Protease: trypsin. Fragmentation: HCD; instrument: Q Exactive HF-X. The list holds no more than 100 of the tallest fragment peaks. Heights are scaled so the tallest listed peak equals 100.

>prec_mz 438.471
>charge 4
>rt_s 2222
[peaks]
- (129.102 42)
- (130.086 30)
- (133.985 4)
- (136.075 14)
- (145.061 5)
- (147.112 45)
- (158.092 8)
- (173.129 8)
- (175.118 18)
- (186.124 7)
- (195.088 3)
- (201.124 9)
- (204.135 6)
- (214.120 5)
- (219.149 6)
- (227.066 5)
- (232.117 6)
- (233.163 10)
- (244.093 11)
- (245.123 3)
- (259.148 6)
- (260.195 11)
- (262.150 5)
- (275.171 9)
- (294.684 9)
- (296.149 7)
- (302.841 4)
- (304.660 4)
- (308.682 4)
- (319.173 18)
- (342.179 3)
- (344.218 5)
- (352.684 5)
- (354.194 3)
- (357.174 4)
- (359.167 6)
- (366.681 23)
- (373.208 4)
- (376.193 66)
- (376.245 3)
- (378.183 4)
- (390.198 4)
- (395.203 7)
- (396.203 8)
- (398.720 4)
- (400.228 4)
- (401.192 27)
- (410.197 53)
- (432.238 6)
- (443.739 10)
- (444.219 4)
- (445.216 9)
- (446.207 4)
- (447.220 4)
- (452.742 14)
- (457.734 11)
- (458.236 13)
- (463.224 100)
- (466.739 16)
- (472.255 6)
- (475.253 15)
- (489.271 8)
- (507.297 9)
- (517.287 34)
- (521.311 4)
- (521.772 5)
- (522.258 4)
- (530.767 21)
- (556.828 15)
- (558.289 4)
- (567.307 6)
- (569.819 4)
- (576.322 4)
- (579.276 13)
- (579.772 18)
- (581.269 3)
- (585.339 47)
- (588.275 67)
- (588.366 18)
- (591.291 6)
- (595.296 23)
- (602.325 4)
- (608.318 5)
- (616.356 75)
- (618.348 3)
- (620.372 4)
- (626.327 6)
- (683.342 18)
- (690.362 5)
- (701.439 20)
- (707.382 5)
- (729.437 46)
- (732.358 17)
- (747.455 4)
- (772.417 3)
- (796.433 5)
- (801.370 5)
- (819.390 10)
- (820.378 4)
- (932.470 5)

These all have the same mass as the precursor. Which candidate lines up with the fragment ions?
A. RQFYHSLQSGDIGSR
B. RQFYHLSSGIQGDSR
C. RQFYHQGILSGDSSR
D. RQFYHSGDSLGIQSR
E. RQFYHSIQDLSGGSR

Select E (RQFYHSIQDLSGGSR). The counts of b and y ions that match are 12 for A, 10 for B, 6 for C, 10 for D and 16 for E.

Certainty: high, 99%
Peak assignments: y1 at 175.118 | y2 at 262.150 | y3 at 319.173 | y4 at 376.193 | y5 at 463.224 | y5²⁺ at 232.117 | b3 at 432.238 | b4 at 595.296 | b5 at 732.358 | b5²⁺ at 366.681 | b6 at 819.390 | b6²⁺ at 410.197 | b7 at 932.470 | b7²⁺ at 466.739 | b8²⁺ at 530.767 | b9²⁺ at 588.275 | y1-NH3 at 158.092 | y2-NH3 at 245.123 | y4-NH3 at 359.167 | y5-H2O at 445.216 | b6-H2O at 801.370 | b6-H2O²⁺ at 401.192 | b7-H2O²⁺ at 457.734 | b8-NH3²⁺ at 522.258 | b9-H2O²⁺ at 579.276 | b9-NH3²⁺ at 579.772 | internal SG at 145.061 | internal SI-CO at 173.129 | internal SI at 201.124 | internal QD at 244.093 | internal IQD at 357.174 | imm. Y at 136.075 | b7-H2O²⁺ isotope at 458.236